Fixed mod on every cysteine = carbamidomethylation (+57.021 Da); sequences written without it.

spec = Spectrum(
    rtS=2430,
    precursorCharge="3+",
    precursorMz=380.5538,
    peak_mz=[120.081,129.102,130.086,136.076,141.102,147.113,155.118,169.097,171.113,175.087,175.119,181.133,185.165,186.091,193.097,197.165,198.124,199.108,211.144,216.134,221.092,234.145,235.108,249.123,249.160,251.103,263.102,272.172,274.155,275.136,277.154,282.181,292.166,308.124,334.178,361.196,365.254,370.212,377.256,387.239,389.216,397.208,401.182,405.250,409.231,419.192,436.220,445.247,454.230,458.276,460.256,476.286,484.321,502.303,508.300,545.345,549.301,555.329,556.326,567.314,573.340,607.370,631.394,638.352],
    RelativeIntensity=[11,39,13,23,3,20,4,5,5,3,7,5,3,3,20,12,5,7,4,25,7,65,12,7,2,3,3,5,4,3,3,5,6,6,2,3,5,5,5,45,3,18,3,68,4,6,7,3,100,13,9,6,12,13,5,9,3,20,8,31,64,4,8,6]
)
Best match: KYLPALGYSK
P(correct): 0.99
Next best: none in contention
Chemical formula: C55H86N12O14; From protein: Tyrosine--tRNA ligase, cytoplasmic (YARS1, P54577); Residues: 197-206; Organism: Homo sapiens; Order not shown by the fragments: K1-Y2
Marked peaks:
ion	m/z
y_1-H2O	129.102
y_1-NH3	130.086
imm. Y	136.076
int(PA-CO)	141.102
y_1	147.113
int(PA)	169.097
int(LG)	171.113
int(GY-CO)	193.097
y_3(2+)	199.108
int(LP)	211.144
y_2-H2O	216.134
int(GY)	221.092
y_2	234.145
int(YL-CO)	249.160
int(YS)	251.103
b_2-H2O	274.155
b_2-NH3	275.136
int(YL)	277.154
int(LPA)	282.181
b_2	292.166
int(GYS)	308.124
int(LGY)	334.178
a_3	377.256
b_3-H2O	387.239
y_3	397.208
b_3	405.250
y_4-H2O	436.220
b_8-NH3(2+)	445.247
y_4	454.230
b_4	502.303
a_5	545.345
y_5-H2O	549.301
b_5-H2O	555.329
y_5	567.314
b_5	573.340
y_6	638.352

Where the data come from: The sample originates from Homo sapiens. The fragments were produced by HCD.